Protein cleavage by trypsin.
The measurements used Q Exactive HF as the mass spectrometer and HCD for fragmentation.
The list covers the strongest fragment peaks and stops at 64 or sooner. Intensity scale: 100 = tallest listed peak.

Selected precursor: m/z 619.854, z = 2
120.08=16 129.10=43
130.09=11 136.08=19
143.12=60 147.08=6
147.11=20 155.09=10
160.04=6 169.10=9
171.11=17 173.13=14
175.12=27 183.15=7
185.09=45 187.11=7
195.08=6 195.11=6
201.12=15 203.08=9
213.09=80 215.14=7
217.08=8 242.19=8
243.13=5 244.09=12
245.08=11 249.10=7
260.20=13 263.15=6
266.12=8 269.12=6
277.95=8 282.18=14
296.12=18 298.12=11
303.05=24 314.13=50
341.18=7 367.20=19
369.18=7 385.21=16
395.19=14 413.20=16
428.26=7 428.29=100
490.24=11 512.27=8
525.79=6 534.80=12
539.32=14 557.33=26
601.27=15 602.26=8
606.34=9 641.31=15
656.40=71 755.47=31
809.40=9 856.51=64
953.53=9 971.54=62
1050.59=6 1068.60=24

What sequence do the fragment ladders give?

A precursor at m/z 619.854 with charge 2+ means a neutral mass of 1237.693 Da.

The y series is read from the C-terminus and starts from water plus a proton (19.018):
y1 147.11: +128.09 = K
y2 260.20: +113.09 = L/I
y4 428.29: +168.09 = maybe A + P; order not shown
y5 557.33: +129.04 = E
y6 656.40: +99.07 = V
y7 755.47: +99.07 = V
y8 856.51: +101.04 = T
y9 971.54: +115.03 = D
y10 1068.60: +97.06 = P
What remains between the final y ion and the whole peptide (MH+)? 170.10 = maybe A + V, or G + L/I; order not shown

Putting the steps together: {170.10}PDTVVE{168.09}LK. This is not a full sequence. L stands for leucine or isoleucine, which have the same mass.

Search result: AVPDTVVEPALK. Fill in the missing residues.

AV weighs 170.106, for the gap of 170.10.
PA weighs 168.090, for the gap of 168.09.
The peptide's calculated mass is 1237.692 Da.

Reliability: 99%
Identified fragments:
y1: 147.11
y2: 260.20
y4: 428.29
y5: 557.33
y6: 656.40
y7: 755.47
y8: 856.51
y9: 971.54
y10: 1068.60
y10 2+: 534.80
b2: 171.11
y1-H2O: 129.10
y1-NH3: 130.09
y2-H2O: 242.19
y5-H2O: 539.32
y9-H2O: 953.53
y10-H2O: 1050.59
y10-H2O 2+: 525.79
a2: 143.12
int. PA: 169.10
int. TV-CO: 173.13
int. PD-CO: 185.09
int. TV: 201.12
int. PD: 213.09
int. DT: 217.08
int. PAL: 282.18
int. PDT-H2O: 296.12
int. PDT: 314.13
int. VPDT: 413.20
int. PDTVV: 512.27
int. PDTVVE: 641.31